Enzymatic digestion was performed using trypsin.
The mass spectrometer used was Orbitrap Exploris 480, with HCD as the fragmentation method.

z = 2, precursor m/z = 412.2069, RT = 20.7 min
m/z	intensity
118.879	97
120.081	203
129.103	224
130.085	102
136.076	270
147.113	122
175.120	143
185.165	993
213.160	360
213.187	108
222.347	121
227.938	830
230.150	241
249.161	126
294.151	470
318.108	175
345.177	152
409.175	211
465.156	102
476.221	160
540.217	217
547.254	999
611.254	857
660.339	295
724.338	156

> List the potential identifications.
VLAMDM(ox)K (very high)

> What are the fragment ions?
y1 +K = 147.11; y2 +M(ox) = 294.15; y3 +D = 409.18; y4 +M = 540.22; y5 +A = 611.25; y6 +L = 724.34; b2 +VL = 213.16; y1-H2O = 129.10; y1-NH3 = 130.09; y2-CH4SO = 230.15; y3-CH4SO = 345.18; y4-CH4SO = 476.22; y5-CH4SO = 547.25; y6-CH4SO = 660.34; a2 = 185.17

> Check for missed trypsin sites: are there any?
The peptide contains none.

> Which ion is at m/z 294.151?
The peak at m/z 294.151 comes from y2, that is, the last 2 residues (MK), charge 1+.